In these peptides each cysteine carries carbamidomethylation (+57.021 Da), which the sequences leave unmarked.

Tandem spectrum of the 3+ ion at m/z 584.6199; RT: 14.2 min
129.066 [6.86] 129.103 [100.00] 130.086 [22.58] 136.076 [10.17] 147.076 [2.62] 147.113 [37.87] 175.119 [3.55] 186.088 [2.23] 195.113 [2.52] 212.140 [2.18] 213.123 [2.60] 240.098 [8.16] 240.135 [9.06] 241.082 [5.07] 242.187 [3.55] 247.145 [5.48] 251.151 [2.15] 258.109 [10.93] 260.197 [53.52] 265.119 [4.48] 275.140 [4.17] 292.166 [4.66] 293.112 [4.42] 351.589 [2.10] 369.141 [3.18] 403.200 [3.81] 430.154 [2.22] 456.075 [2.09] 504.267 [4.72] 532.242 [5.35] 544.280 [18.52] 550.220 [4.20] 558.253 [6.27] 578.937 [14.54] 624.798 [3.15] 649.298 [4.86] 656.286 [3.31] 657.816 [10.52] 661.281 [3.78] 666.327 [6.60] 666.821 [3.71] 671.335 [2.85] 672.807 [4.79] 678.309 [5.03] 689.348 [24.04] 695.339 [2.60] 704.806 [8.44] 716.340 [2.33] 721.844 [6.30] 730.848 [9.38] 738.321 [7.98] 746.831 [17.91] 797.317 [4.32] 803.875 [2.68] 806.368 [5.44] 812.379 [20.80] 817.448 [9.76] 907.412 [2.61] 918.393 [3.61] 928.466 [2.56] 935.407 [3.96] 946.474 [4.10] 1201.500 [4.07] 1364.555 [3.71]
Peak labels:
mz,ion
147.113,y1 +K
260.197,y2 +L
504.267,y4 +ED
689.348,y6 +GQ
817.448,y7 +K
666.327,y11++
730.848,y12++ +E
812.379,y13++ +Y
292.166,b2 +KY
275.140,b4++ +EQ
678.309,b5 +E
806.368,b6 +Q
935.407,b7 +E
624.798,b10++ +KGQ
746.831,b12++ +ED
129.103,y1-H2O
130.086,y1-NH3
242.187,y2-H2O
671.335,y6-H2O
928.466,y8-H2O
657.816,y11-NH3++
721.844,y12-H2O++
403.200,b3-H2O
532.242,b4-NH3
661.281,b5-NH3
918.393,b7-NH3
738.321,b12-NH3++
907.412,a7
186.088,int(GQ)
240.098,int(EQ-H2O)
258.109,int(EQ)
265.119,int(YE-CO)
293.112,int(YE)
430.154,int(GQED)
136.076,immonium Y
Call: KYEQEQEKGQEDLK, very strong
Molecular formula: C74H118N20O29; Intensity explained: 75%; From protein: Translation initiation factor IF-2, mitochondrial (MTIF2, P46199); Position in protein: 448-461; Measured neutral mass: 1750.838 Da

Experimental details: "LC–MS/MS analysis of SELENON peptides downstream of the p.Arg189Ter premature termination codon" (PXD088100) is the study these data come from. Species of origin: Homo sapiens. Experimental condition: strain: HEK293; material: cultured cells; genotype: expressing SELENON R189* nonsense variant (FLAG-tagged); treatment: sodium selenite; dose: 1 µM; extract: FLAG immunoprecipitation, gel-separated. Digestion of the proteins employed trypsin. Setup: Q Exactive, HCD.